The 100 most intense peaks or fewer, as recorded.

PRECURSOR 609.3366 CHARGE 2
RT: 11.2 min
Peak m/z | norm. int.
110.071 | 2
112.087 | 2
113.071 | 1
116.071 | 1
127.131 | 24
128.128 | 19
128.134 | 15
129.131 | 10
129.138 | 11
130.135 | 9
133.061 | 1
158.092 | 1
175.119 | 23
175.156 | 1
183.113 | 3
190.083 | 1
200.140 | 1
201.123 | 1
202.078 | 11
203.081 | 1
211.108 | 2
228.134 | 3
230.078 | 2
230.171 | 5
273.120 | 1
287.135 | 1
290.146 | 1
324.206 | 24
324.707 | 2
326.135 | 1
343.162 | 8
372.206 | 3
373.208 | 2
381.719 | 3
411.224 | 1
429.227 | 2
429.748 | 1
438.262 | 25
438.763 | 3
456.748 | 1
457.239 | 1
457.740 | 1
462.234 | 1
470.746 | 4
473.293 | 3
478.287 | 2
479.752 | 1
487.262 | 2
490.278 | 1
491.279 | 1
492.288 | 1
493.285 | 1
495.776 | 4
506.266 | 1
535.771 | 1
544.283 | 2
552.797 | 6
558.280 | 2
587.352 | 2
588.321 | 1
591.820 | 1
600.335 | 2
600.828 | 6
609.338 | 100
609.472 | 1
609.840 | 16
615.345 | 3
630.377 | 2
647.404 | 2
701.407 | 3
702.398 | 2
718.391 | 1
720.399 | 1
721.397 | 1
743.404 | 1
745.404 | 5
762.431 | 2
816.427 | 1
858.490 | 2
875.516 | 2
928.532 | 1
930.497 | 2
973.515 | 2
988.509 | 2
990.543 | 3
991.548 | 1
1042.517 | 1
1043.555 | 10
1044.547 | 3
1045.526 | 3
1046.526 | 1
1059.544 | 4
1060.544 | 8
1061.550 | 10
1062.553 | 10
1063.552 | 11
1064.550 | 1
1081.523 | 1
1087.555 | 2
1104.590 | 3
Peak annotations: precursor++ = 609.338, y5++ = 438.262, reporter ion = 127.131, y1 = 175.119, reporter ion = 128.128, precursor++ isotope = 609.840, reporter ion = 128.134, reporter ion = 129.138, reporter ion = 129.131, b7 = 1043.555, reporter ion = 130.135, b3 = 343.162, y7++ = 552.797, precursor-NH3++ = 600.828, intact tag = 230.171, y4-NH3 = 745.404, y6++ = 495.776, int DK(tmt) = 473.293, b2 = 228.134, y5++ isotope = 438.763, y6 = 990.543, y4++ = 381.719, int DIDK(tmt) = 701.407, y7 = 1104.590, y4 = 762.431, imm(R-NH3) = 112.087, y3-NH3 = 630.377, int ND = 230.078, y6-NH3 = 973.515, precursor-H2O++ = 600.335, y7-NH3++ = 544.283, b2-NH3 = 211.108, y6-NH3++ = 487.262, y5 = 875.516, y5-NH3 = 858.490, y7-NH3 = 1087.555, y3 = 647.404, y1-NH3 = 158.092, int DK(tmt)D = 588.321, y5-NH3++ = 429.748, b6 = 928.532, y2-NH3 = 273.120, y2 = 290.146, a2 = 200.140, y6 isotope = 991.548, b3-NH3 = 326.135
Candidates, best first:
#1 LNDIDK(tmt)DR [near certain]
Calculated monoisotopic mass: 1216.6615 Da
Error: -2.3 ppm
Matched intensity: 70%
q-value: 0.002
Precursor neutral mass: 1216.659 Da

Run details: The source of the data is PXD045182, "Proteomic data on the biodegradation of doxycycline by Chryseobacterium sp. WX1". Sample from Chryseobacterium sp. P567. Digested with trypsin. Instrument used: Orbitrap Exploris 480. Fragmentation used: HCD.